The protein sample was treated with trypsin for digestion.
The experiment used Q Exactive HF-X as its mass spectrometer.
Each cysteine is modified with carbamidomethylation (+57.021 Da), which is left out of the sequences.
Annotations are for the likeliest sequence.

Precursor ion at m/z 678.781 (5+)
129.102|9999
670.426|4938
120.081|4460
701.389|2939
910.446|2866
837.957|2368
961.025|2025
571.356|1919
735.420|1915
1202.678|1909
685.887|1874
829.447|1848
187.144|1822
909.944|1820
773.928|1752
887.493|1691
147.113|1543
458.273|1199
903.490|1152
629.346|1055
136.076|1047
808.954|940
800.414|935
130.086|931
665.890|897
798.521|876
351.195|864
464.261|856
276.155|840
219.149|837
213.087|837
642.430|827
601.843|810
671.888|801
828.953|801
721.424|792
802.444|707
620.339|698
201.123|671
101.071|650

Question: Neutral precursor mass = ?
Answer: Neutral mass: 3388.869 Da; formula: (m/z − 1.00728) × 5.

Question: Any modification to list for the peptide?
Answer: No modifications to list.

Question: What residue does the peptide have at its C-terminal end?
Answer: The residue is lysine (K).

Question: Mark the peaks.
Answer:
  101.071 Q immonium
  120.081 F immonium
  129.102 y1-H2O
  130.086 y1-NH3
  136.076 Y immonium
  147.113 y1
  201.123 int TV
  351.195 y6^2
  458.273 b4
  571.356 b5
  601.843 y10^2
  620.339 b11-H2O^2
  629.346 b11^2
  642.430 a6
  665.890 y11^2
  670.426 b6
  685.887 b12^2
  701.389 y6
  735.420 b13^2
  773.928 y13^2
  798.521 b7
  808.954 b14^2
  828.953 y14-H2O^2
  829.447 y14-NH3^2
  837.957 y14^2
  887.493 y15^2
  961.025 y16^2
  1202.678 y10

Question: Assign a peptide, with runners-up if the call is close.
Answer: RTTVLVKNEESLVFVQTDKPIYKPEQTVK
Confidence: secure, 99%
Also possible: none

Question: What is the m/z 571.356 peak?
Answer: m/z 571.356 is identified as b5, representing the first 5 residues (RTTVL), charge 1+.

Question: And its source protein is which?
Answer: Alpha-2-macroglobulin (A2M, Q7SIH1, Bos taurus), residues 117 to 145.

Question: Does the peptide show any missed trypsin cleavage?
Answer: 2 missed, following R1 and K7.